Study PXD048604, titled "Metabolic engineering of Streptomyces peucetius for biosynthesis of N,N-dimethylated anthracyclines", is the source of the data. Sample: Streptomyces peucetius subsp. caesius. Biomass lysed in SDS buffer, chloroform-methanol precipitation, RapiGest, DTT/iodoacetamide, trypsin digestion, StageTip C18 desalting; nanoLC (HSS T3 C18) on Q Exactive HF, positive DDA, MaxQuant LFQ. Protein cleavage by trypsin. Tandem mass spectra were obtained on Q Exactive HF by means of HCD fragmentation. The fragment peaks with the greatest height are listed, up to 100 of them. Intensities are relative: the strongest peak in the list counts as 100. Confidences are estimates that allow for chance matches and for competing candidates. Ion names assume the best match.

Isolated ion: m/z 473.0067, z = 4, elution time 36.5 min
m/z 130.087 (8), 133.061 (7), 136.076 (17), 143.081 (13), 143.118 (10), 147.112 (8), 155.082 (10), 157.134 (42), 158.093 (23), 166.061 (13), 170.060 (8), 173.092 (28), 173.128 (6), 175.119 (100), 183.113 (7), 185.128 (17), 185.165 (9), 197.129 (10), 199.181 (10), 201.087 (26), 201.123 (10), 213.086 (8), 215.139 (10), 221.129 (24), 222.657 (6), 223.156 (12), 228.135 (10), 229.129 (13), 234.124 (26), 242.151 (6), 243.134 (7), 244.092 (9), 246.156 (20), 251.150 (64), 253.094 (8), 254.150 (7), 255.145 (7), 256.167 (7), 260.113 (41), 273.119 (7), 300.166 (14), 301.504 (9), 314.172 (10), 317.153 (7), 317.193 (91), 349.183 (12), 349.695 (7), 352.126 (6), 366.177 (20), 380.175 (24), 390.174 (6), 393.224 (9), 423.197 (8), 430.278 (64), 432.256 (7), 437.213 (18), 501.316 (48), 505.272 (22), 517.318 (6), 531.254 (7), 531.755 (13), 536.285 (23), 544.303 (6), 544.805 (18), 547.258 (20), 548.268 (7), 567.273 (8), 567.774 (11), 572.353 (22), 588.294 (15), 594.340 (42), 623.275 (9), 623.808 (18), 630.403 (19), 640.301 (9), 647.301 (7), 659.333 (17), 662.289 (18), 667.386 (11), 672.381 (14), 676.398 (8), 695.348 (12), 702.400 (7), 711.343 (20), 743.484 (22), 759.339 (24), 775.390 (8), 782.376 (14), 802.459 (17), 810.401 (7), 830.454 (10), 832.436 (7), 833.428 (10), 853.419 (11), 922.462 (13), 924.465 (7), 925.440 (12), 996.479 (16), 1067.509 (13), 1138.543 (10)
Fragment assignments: 158.093 y1-NH3, 175.119 y1, 223.156 a2, 229.129 y2-NH3, 246.156 y2, 251.150 b2, 254.150 internal-VPG, 256.167 internal-AAI, 300.166 y3-NH3, 317.193 y3, 366.177 b3, 423.197 internal-HDAV, 430.278 y4, 437.213 b4, 501.316 y5, 536.285 b5, 572.353 y6, 588.294 b11 2+, 623.808 b12 2+, 640.301 internal-PGRAEE, 659.333 b13 2+
Proposed sequence: LHDAVPGRAEEAAAAIAAR
How sure: firm
Theoretical neutral mass: 1887.9915 Da | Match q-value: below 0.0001 | Neutral mass: 1887.998 Da | Order taken from the database: L1-H2, P6-E11